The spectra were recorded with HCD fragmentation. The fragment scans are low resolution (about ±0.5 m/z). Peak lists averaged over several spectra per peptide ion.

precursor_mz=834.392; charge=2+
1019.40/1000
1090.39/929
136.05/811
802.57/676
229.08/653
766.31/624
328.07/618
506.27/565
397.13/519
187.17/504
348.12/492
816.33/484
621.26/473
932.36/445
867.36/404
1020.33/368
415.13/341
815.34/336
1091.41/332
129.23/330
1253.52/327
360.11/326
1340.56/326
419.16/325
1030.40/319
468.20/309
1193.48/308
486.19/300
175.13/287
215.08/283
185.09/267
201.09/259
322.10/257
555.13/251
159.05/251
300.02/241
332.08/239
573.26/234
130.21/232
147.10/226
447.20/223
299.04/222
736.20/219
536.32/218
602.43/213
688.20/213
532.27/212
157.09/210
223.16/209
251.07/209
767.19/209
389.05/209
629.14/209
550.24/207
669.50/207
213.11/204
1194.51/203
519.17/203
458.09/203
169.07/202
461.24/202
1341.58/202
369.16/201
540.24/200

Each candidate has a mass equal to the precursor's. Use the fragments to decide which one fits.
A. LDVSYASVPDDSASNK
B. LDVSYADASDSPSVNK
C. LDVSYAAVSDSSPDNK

Best fit: A

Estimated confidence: high, 99%
Peak assignments:
| m/z | ion |
|---|---|
| 147.10 | y1 |
| 348.12 | y3 |
| 419.16 | y4 |
| 506.27 | y5 |
| 621.26 | y6 |
| 932.36 | y9 |
| 1019.40 | y10 |
| 1090.39 | y11 |
| 1253.52 | y12 |
| 1340.56 | y13 |
| 229.08 | b2 |
| 328.07 | b3 |
| 415.13 | b4 |
| 397.13 | b4-H2O |
| 201.09 | a2 |
| 300.02 | a3 |
| 550.24 | a5 |
| 736.20 | y7 or b7 |
| 136.05 | imm. Y |
| 1020.33 | y10 iso1 |
| 1091.41 | y11 iso1 |
| 1341.58 | y13 iso1 |